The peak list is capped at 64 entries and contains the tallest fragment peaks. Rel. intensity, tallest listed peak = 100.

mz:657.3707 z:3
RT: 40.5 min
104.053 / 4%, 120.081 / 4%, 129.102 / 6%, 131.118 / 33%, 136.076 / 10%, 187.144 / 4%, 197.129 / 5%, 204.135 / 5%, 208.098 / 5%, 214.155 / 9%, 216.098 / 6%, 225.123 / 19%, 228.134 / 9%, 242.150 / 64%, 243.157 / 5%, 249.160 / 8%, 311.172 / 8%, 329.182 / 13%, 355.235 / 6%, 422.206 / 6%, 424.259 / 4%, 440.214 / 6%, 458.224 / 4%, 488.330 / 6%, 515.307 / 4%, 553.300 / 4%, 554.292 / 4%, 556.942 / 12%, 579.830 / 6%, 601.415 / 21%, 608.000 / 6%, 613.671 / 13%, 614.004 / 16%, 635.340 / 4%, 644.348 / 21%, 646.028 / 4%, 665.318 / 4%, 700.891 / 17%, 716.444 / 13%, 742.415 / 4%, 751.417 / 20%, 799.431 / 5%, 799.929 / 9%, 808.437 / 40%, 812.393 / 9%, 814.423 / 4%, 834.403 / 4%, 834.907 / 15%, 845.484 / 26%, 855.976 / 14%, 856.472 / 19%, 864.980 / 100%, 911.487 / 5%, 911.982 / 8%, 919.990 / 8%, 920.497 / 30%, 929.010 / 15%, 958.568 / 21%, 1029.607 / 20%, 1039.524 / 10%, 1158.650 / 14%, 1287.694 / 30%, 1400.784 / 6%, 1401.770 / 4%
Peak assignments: 204.135 y2 +GK, 488.330 y4 +RK, 601.415 y5 +I, 716.444 y6 +D, 845.484 y7 +E, 958.568 y8 +I, 1029.607 y9 +A, 515.307 y9++, 1158.650 y10 +E, 579.830 y10++, 1287.694 y11 +E, 644.348 y11++, 1400.784 y12 +I, 700.891 y12++, 751.417 y13++ +T, 808.437 y14++ +N, 864.980 y15++ +L, 929.010 y16++ +Q, 242.150 b2 +IQ, 355.235 b3 +L, 129.102 y1-H2O, 635.340 y11-H2O++, 742.415 y13-H2O++, 799.431 y14-H2O++, 799.929 y14-NH3++, 855.976 y15-H2O++, 856.472 y15-NH3++, 920.497 y16-NH3++, 225.123 b2-NH3, 553.300 b5-NH3, 214.155 a2, 216.098 NT internal, 228.134 LN internal, 311.172 LNT-H2O internal, 329.182 LNT internal, 458.224 NTIE internal
Ranking:
  IQLNTIEEAIEDIRKGK	very high
PTMs: none
Formula: C85H148N24O29
Theoretical neutral mass: 1969.0844 Da
Mass error: +3.0 ppm
Bond coverage: 14 of 16
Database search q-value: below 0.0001
Protein match: 3,4-dihydroxy-2-butanone 4-phosphate synthase (ribB, F0RDB2)
Organism: Cellulophaga lytica
Measured neutral mass: 1969.090 Da
Order taken from the database: R14-K15, G16-K17

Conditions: The study's record names Cellulophaga lytica and Pseudosulfitobacter pseudonitzschiae. Enzymatic digestion was performed using trypsin. The peptide ions were fragmented by HCD; the mass spectrometer was Orbitrap Exploris 480.